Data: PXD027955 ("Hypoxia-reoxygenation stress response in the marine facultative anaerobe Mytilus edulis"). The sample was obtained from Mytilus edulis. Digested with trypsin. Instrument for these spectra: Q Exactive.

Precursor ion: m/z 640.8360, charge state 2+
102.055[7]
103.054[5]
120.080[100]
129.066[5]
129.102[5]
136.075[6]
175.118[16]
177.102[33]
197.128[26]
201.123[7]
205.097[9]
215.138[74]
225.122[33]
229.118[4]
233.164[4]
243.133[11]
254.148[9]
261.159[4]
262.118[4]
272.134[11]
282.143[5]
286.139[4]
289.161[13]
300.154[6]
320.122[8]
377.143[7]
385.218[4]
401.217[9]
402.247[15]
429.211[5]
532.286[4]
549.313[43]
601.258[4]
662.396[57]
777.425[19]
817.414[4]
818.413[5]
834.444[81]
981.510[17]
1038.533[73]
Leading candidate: ELGFGDIFLNR
Confidence: 99%
Alternative assignments: none found
Calculated monoisotopic mass: 1279.6561 Da | Matched intensity: 91% | Backbone bonds with an ion: 9 of 10 | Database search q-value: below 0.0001 | Measured neutral mass: 1279.657 Da | Order not shown by the fragments: E1-L2
Annotated peaks:
ion	m/z
a(1)	102.055
imm. F	120.080
y(1)	175.118
GF-28 internal	177.102
DI-28 internal	201.123
GF internal	205.097
a(2)	215.138
b(2)-18	225.122
DI internal	229.118
IF-28 internal	233.164
b(2)	243.133
IF internal	261.159
GFG internal	262.118
y(2)-17	272.134
b(3)-18	282.143
GDI internal	286.139
y(2)	289.161
b(3)	300.154
FGD internal	320.122
GFGD internal	377.143
y(3)-17	385.218
y(3)	402.247
b(4)-18	429.211
y(4)-17	532.286
y(4)	549.313
b(6)-18	601.258
y(5)	662.396
y(6)	777.425
y(7)-17	817.414
y(7)	834.444
y(8)	981.510
y(9)	1038.533